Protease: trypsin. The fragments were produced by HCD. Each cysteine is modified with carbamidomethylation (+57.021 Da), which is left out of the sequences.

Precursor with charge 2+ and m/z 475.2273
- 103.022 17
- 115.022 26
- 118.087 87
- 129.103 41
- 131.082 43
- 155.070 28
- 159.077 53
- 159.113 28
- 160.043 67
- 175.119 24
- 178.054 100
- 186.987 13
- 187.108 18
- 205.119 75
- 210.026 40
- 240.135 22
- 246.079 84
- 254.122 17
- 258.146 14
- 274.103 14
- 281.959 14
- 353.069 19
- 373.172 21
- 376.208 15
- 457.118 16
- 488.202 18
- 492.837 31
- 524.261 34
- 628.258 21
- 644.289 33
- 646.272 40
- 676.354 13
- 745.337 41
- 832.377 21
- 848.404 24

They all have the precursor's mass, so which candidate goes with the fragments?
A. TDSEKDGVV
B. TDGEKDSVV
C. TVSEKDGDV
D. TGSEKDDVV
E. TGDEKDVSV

E
Matched ions (b and y): 3 for A, 6 for B, 3 for C, 4 for D and 10 for E.

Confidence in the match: secure, 99%
Matched peaks: 118.09 = y1; 131.08 = a2; 159.08 = b2; 187.11 = y2-H2O; 205.12 = y2; 240.14 = internal EK-H2O; 258.15 = internal EK; 274.10 = b3; 373.17 = b7²⁺; 488.20 = internal DEKD; 628.26 = b6-H2O; 646.27 = b6; 676.35 = y6; 745.34 = b7; 832.38 = b8; 848.40 = y8